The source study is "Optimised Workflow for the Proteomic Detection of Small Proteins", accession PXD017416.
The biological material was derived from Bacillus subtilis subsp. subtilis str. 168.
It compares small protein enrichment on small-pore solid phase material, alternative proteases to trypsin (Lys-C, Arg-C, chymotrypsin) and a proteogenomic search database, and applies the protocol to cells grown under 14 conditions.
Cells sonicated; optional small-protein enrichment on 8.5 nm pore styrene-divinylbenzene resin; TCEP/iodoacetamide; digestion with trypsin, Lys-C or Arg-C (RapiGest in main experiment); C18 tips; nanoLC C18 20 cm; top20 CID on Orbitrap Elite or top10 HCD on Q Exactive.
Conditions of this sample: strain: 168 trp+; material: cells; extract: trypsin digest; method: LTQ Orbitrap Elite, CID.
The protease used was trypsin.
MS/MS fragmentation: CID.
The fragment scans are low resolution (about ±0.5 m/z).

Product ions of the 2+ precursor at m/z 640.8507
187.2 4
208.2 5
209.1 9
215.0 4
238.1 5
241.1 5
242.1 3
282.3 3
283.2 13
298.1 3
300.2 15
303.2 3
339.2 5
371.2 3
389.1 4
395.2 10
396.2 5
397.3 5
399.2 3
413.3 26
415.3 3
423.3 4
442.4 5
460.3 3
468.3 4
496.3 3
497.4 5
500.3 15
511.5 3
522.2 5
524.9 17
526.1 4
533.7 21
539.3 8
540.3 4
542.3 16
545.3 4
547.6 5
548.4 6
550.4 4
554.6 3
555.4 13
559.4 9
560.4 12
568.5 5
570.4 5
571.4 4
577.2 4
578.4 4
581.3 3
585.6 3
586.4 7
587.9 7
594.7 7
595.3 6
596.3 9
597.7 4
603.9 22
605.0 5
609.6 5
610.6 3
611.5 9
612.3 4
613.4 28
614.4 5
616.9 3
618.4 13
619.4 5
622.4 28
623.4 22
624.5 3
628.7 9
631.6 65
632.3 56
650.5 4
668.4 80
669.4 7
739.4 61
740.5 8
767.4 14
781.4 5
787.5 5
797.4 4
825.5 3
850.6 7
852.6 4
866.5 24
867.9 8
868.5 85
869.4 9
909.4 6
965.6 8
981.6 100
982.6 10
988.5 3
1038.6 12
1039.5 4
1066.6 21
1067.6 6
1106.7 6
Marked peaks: y4 at 500.3 | y6 +PA at 668.4 | y7 +A at 739.4 | y8 +E at 868.5 | y9 +L at 981.6 | y10 2+ +K at 555.4 | b2 +(cam)-NK at 300.2 | b3 +L at 413.3 | b4 +E at 542.3 | b5 +A at 613.4 | b7 +PA at 781.4 | b10 +PID at 1106.7 | y6-H2O at 650.5 | b2-H2O at 282.3 | b2-NH3 at 283.2 | b3-H2O at 395.2 | b5-H2O at 595.3 | b5-NH3 at 596.3 | prec-H2O 2+ at 631.6 | b5 isotope at 614.4 | y6 isotope at 669.4 | y7 isotope at 740.5 | y8 isotope at 869.4 | y9 isotope at 982.6
Best match: (cam)-NKLEAPAPIDR [moderate]